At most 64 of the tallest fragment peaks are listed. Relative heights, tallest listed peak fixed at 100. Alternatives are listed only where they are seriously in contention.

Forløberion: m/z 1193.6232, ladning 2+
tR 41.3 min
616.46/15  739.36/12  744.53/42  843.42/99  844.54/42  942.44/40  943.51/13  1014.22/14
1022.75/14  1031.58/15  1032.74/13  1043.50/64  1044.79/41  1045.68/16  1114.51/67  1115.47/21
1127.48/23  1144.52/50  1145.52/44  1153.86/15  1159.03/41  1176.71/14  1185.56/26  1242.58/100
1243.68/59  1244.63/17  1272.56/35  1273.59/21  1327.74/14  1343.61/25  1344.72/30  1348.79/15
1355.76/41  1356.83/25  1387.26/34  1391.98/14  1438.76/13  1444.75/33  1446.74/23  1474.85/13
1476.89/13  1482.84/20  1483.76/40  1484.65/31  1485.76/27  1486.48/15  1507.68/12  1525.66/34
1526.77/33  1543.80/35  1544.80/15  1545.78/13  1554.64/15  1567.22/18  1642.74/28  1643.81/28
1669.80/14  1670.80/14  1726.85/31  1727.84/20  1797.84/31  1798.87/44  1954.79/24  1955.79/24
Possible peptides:
- DNIFVAGDAQLGAATVVQAIADAR 0.99
Chemical formula: C103H168N30O35; Calculated monoisotopic mass: 2385.2288 Da; Precursor mass error: +1.3 ppm; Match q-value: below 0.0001; Observed mass: 2385.232 Da
Assigned peaks: 616.46 y6, 744.53 y7, 843.42 y8, 844.54 y8 13C, 942.44 y9, 943.51 y9 13C, 1022.75 y21(2+), 1031.58 b10, 1043.50 y10, 1114.51 y11, 1115.47 y11 13C, 1127.48 b11-17, 1144.52 b11, 1145.52 b11 13C, 1185.56 y12, 1242.58 y13, 1243.68 y13 13C, 1272.56 b13, 1273.59 b13 13C, 1343.61 b14, 1355.76 y14, 1356.83 y14 13C, 1444.75 b15, 1483.76 y15, 1484.65 y15 13C, 1525.66 b16-18, 1526.77 b16-18 13C, 1543.80 b16, 1544.80 b16 13C, 1642.74 b17, 1643.81 b17 13C, 1669.80 y17, 1670.80 y17 13C, 1726.85 y18, 1727.84 y18 13C, 1797.84 y19

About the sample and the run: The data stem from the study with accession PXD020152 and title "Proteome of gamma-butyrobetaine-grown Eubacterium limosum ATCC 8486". organism=Eubacterium limosum. Experimental condition: strain: ATCC 8486; genome: CP019962.1; material: cells; treatment: gamma-butyrobetaine as growth substrate; dose: 50 mM; medium: defined anaerobic low salt medium. The sample was digested using trypsin. Mass spectrometer used: Orbitrap Fusion. MS2 resolution: low (0.5 m/z tolerance).